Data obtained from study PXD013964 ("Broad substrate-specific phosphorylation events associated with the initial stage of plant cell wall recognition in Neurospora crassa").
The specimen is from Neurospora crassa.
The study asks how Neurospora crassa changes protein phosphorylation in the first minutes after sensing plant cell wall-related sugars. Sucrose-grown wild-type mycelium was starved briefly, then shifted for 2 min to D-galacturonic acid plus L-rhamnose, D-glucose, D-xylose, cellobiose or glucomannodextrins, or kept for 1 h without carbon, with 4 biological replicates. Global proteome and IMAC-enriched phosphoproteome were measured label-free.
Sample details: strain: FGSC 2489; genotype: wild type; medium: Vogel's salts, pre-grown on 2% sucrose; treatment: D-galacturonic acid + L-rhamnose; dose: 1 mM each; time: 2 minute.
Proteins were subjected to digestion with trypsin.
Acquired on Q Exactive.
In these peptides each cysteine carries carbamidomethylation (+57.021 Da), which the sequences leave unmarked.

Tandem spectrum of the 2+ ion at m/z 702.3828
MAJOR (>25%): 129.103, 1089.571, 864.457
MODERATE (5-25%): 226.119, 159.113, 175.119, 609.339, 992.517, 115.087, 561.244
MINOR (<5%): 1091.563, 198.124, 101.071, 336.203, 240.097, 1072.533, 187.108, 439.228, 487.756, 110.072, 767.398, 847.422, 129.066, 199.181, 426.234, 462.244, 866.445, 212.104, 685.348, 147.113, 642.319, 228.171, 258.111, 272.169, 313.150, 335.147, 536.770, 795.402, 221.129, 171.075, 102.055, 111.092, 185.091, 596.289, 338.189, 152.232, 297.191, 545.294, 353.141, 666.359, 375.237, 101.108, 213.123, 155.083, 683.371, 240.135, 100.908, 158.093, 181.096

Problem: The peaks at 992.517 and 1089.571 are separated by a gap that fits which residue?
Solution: The distance between the peaks is 97.054, which fits the residue mass of proline (P), 97.053.

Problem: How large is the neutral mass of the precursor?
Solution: M = (m/z − 1.00728) × 2 = 1402.751 Da.

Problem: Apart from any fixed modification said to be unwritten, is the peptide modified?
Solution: No reportable modification.

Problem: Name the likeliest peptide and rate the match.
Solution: SVKPQPTNITYR (confidence 0.99)

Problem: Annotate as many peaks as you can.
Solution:
- immonium Q, 101.071
- immonium K, 101.108
- y1-NH3+, 158.093
- a2+, 159.113
- y1+, 175.119
- b2+, 187.108
- internal PQ-CO, 198.124
- internal PQ, 226.119
- internal VK, 228.171
- b3-H2O+, 297.191
- internal PTN, 313.150
- internal PTNI, 426.234
- y3+, 439.228
- y8-H2O++, 487.756
- y9-NH3++, 536.770
- y9++, 545.294
- y10++, 609.339
- y5+, 666.359
- y6+, 767.398
- y7-NH3+, 847.422
- y7+, 864.457
- y8+, 992.517
- y9-NH3+, 1072.533
- y9+, 1089.571

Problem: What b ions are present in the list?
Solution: b2.